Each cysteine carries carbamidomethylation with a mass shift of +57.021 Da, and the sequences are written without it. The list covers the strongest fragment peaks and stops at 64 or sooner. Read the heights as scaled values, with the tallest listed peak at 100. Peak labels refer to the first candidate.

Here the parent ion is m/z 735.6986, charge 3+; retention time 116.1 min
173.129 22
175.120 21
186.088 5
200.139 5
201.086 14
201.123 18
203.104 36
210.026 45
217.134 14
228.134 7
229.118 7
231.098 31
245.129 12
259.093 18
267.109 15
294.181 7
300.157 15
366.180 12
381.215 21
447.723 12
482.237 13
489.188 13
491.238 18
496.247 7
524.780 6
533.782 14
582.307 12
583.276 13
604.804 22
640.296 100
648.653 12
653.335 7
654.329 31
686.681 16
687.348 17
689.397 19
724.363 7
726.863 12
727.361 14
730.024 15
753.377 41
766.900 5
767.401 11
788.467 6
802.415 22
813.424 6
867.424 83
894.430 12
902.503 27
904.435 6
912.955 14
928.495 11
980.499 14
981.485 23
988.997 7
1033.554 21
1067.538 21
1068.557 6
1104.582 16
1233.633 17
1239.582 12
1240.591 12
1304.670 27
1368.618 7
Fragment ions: {"y2": 294.18, "y3": 381.22, "y4": 496.25, "y5": 583.28, "y6": 640.30, "y7": 753.38, "y8": 867.42, "y9": 980.50, "y10": 1067.54, "y12": 1239.58, "y13": 1368.62, "y18+++": 654.33, "y19+++": 686.68, "b2": 245.13, "b13++": 726.86, "b17++": 912.96, "y9-NH3++": 482.24, "b17-NH3++": 904.44, "a2": 217.13, "p-NH3+++": 730.02, "HEV internal": 366.18, "b13++ M+1": 727.36, "y12 M+1": 1240.59}
Best hit: FPHEVKVEGDSINIGSDSFK [0.99]
Modified residues: none
Calculated monoisotopic mass: 2204.0750 Da
Precursor error: -0.4 ppm
Bonds covered: 13 of 19
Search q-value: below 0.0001
Observed mass: 2204.074 Da

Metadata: Digestion of the proteins employed trypsin. Tandem mass spectra were obtained on Q Exactive.